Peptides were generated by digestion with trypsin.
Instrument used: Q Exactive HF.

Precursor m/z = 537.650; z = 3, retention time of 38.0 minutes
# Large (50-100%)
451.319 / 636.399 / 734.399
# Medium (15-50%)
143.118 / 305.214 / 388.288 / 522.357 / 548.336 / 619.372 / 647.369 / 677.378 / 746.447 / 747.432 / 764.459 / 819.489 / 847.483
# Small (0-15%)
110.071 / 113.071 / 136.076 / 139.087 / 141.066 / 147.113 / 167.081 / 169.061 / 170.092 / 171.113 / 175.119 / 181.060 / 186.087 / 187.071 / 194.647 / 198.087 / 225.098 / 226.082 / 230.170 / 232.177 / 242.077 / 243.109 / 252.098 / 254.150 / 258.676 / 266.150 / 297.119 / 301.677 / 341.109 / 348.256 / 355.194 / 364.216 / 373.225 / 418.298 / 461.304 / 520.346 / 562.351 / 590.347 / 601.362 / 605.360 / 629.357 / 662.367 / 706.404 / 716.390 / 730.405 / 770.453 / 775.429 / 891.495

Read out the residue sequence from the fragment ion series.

For precursor m/z 537.650 and charge 3+: neutral mass 1609.928 Da.

y fragments, read from the C-terminus, starting with one water and one proton (19.018):
y1 451.319: +432.301 = K(+304.21)
y2 522.357: +71.038 = A
y3 636.399: +114.042 = N
y4 764.459: +128.060 = Q
Mass difference, last y ion to MH+: 846.48 = a gap of unknown composition

b ladder, read from the N-terminal end, beginning with a proton (1.007):
b2 548.336: +547.329 = a gap (could be D + K(+304.21), in either order)
b3 677.378: +129.042 = E
b4 734.399: +57.021 = G
b5 847.483: +113.084 = L/I

Together the steps give [547.329]EGLQNAK[+304.2071], with each open stretch written as its mass. L stands for leucine or isoleucine, which have the same mass.

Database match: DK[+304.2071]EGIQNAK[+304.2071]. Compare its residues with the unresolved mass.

DK[+304.2071] weighs 547.329, for the gap of 547.329.
The peptide's calculated mass is 1609.928 Da.

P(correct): 99%
Peaks accounted for: 143.118 int GI-28, 169.061 int EG-18, 171.113 int GI, 186.087 int NA, 187.071 int EG, 243.109 int QN, 305.214 intact tag, 451.319 y1, 520.346 a2, 522.357 y2, 548.336 b2, 562.351 int K[+304.2071]E, 619.372 y3-17, 636.399 y3, 677.378 b3, 706.404 a4, 716.390 b4-18, 734.399 b4, 746.447 y4-18, 747.432 y4-17, 764.459 y4, 819.489 a5, 847.483 b5